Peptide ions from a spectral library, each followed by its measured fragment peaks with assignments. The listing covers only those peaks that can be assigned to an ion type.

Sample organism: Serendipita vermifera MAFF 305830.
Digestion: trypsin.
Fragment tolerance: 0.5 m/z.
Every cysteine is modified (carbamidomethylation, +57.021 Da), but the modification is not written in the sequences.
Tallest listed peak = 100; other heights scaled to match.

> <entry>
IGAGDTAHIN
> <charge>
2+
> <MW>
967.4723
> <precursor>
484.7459
#ProductMz|rel. int.|assignment
171.2|28|b2
242.2|12|b3
246.1|7|y2
383.3|17|y3
390.7|10|y8-H2O²⁺
399.6|14|y8²⁺
414.2|33|b5
419.0|21|b9²⁺
428.2|15|y9²⁺
454.3|20|y4
475.6|100|precursor-H2O²⁺
497.3|4|b6-H2O
555.4|62|y5
556.5|4|y5+i
568.3|4|b7-H2O
670.4|24|y6
705.4|4|b8-H2O
727.4|78|y7
728.2|6|y7+i
781.4|7|y8-NH3
798.4|84|y8
799.3|8|y8+i
818.5|6|b9-H2O
836.4|29|b9
837.5|12|b9+i
855.4|86|y9
856.4|13|y9+i
//
Reliability: almost certain, 99%